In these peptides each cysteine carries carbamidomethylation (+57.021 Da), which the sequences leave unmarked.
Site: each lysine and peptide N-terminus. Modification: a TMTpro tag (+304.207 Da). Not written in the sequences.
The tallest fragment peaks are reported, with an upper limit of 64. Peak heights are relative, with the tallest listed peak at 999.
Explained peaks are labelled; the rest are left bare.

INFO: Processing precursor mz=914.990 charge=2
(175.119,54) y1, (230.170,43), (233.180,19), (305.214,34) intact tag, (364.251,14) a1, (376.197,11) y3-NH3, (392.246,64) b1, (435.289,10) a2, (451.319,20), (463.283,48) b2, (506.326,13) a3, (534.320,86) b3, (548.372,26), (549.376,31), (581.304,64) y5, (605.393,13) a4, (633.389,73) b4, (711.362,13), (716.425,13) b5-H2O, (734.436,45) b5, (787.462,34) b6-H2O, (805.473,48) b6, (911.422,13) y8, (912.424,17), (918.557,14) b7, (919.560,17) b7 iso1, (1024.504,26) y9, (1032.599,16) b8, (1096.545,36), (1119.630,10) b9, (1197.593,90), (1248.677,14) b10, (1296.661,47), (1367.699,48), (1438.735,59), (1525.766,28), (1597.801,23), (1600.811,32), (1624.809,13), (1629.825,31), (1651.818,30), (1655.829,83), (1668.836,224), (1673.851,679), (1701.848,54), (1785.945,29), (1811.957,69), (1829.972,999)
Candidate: SAAVTALNSESTFAR
Confidence: high
PTMs: only the fixed ones; Molecular formula: C72[13C]7H130N20[15N]2O27; Cleavage: one end was not made by the enzyme

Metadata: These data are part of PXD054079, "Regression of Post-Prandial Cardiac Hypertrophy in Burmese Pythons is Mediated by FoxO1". The sample analysed here came from Python bivittatus. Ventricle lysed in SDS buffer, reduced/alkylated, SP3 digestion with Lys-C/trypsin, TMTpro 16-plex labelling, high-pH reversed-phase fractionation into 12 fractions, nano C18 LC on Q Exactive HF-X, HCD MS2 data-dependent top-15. Experimental condition: material: heart ventricle tissue; mixed: pooled feeding timepoints (TMT multiplex). Digestion of the proteins employed trypsin. Instrument = Q Exactive HF-X. The peak lists were processed by MaxQuant, which moves fragments of known charge to their 1+ m/z.